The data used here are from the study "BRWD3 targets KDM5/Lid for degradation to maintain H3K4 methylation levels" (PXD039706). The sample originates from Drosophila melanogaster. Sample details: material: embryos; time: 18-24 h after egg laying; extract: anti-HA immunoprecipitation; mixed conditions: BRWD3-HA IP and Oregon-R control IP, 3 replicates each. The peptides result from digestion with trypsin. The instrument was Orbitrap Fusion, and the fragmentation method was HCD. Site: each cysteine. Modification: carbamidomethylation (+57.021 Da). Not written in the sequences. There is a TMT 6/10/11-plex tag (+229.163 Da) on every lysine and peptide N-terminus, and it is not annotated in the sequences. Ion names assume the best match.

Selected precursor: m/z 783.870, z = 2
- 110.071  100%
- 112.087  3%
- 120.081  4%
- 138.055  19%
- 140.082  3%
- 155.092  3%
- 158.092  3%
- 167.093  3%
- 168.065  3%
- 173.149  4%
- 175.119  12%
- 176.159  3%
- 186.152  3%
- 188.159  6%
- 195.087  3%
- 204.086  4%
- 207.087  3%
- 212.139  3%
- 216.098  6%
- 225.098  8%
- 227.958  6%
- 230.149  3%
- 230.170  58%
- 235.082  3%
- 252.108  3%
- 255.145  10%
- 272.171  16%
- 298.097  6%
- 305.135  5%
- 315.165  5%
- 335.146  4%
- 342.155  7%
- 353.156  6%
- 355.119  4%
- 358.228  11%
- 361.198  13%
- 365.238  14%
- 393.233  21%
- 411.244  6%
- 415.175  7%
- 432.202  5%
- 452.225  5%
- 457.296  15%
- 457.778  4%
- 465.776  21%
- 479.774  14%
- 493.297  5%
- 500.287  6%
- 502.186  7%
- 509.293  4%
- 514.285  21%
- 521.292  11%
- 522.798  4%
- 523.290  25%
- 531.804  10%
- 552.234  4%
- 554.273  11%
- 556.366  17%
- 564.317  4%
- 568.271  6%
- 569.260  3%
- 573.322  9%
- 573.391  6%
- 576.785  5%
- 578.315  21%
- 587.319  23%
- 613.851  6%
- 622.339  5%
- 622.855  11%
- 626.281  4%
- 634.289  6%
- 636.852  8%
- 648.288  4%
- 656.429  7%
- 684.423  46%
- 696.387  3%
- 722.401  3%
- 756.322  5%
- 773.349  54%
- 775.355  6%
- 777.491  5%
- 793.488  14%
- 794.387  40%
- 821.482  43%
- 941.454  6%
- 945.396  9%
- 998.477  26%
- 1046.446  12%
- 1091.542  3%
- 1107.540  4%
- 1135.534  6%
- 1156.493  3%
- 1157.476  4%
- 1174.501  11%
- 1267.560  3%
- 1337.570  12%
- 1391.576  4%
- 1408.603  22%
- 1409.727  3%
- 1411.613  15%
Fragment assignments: 175.119 y1, 272.171 y2, 432.202 y3, 569.260 y4, 626.281 y5, 773.349 y6, 945.396 y8, 1046.446 y9, 1174.501 y10, 393.233 b1, 521.292 b2, 622.339 b3, 794.387 b5, 941.454 b6, 998.477 b7, 1135.534 b8, 568.271 b8++, 648.288 b9++, 158.092 y1-NH3, 255.145 y2-NH3, 415.175 y3-NH3, 552.234 y4-NH3, 756.322 y6-NH3, 1156.493 y10-H2O, 1157.476 y10-NH3, 365.238 a1, 493.297 a2, 1107.540 a8, 775.355 precursor-NH3++, 342.155 internal FGH, 355.119 internal GHC, 502.186 internal FGHC, 110.071 H immonium, 112.087 R-NH3 immonium, 120.081 F immonium, 230.170 whole tag
Candidate: YQTGDFGHCPR
How sure: 99%
PTMs: only the fixed ones
Calculated mass: 1565.7248 Da
Explained intensity: 46%
Cleavages seen: 9 of 10
Measured neutral mass: 1565.725 Da